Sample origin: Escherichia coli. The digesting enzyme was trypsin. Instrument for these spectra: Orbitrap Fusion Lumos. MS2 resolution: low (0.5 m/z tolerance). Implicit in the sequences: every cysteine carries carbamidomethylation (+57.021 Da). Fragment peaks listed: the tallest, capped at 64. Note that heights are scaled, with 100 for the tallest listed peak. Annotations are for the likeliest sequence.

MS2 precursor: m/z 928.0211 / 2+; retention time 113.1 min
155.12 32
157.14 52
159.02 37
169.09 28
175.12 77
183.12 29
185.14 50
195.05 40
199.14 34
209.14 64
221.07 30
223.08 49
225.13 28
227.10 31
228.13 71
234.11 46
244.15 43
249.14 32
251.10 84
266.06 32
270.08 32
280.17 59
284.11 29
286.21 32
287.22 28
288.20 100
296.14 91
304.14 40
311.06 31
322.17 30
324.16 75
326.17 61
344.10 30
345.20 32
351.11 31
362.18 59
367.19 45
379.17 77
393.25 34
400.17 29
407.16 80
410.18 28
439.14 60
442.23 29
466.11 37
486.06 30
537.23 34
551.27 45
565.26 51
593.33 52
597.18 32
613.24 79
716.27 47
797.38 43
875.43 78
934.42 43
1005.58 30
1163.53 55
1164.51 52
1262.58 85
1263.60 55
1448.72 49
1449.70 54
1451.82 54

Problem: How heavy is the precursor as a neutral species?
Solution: 1854.028 Da, the result of (m/z minus 1.00728) times 2.

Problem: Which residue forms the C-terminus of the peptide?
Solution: Residue: arginine (R).

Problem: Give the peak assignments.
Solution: y1 +R = 175.12 | y2 +I = 288.20 | y5 +PVE = 613.24 | y7 +AL = 797.38 | y8 +H = 934.42 | y9 +A = 1005.58 | y11 +SA = 1163.53 | y12 +V = 1262.58 | y13 +W = 1448.72 | b2 +GV = 157.14 | b3 +I = 270.08 | b4 +H = 407.16 | b5 +W = 593.33 | y3-17 = 400.17 | imm. W = 159.02 | y12 isotope = 1263.60 | y13 isotope = 1449.70

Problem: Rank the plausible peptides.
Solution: GVIHWVSAAHALPVEIR
Probability: 99%
Alternative assignments: none

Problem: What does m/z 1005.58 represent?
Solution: The ion at m/z 1005.58 is y9, corresponding to the last 9 residues (AHALPVEIR), charge 1+.